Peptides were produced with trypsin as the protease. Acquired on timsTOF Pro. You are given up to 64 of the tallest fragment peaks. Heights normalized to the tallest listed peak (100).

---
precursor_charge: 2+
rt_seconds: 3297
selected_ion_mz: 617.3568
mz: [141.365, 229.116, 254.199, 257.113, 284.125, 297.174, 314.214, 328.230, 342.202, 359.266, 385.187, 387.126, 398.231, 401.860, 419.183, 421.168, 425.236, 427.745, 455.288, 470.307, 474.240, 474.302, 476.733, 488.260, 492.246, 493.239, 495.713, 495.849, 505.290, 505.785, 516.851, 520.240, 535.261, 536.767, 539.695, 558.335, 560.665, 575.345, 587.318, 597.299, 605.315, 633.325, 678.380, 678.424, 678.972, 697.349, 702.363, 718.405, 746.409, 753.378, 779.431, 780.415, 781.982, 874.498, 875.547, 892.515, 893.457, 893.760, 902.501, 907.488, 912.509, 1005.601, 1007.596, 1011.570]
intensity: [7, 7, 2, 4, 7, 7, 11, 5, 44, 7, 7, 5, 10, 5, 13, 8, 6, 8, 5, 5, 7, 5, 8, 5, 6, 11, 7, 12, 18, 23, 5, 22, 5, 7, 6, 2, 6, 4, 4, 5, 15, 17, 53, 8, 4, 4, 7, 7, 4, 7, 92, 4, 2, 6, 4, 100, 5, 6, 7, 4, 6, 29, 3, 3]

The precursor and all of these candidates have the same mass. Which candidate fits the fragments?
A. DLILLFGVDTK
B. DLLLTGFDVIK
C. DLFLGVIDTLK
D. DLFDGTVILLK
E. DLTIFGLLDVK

Final answer: B, DLLLTGFDVIK. b and y ions that find a matching peak: 6 for A, 8 for B, 2 for C, 2 for D and 2 for E.

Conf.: secure, 99%
Explained peaks: 892.515 = y8, 779.431 = y7, 678.380 = y6, 342.202 = b3, 1005.601 = y9, 359.266 = y3, 229.116 = b2, 874.498 = y8-H2O, 455.288 = b4